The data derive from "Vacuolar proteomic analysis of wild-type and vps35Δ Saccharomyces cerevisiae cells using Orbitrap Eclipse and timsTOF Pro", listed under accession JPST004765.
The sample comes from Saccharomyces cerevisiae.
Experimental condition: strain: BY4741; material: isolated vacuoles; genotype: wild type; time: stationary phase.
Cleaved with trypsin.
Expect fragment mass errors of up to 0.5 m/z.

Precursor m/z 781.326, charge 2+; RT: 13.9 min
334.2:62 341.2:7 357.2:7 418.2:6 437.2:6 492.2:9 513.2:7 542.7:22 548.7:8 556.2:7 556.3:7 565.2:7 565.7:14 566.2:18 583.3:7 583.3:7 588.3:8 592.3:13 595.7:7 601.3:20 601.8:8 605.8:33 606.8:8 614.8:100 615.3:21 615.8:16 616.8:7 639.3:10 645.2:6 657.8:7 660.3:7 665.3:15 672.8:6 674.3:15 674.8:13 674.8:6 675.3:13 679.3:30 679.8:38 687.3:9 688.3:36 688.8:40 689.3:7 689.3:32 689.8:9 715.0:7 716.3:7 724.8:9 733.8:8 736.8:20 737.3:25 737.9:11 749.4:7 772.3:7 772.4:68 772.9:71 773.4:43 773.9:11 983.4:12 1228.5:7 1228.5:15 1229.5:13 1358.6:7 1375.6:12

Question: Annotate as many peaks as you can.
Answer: 334.2 = y3 | 357.2 = b3 | 601.3 = b5 | 716.3 = b6 | 565.2 = b9 2+ | 1228.5 = b10 | 614.8 = b10 2+ | 1375.6 = b11 | 736.8 = b12 2+ | 583.3 = b5-H2O | 983.4 = b8-NH3 | 1358.6 = b11-NH3 | 772.4 = precursor-H2O 2+ | 1229.5 = b10 isotope

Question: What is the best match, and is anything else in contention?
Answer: {"QVEDEDHM(+15.99)EVFPA": 0.99}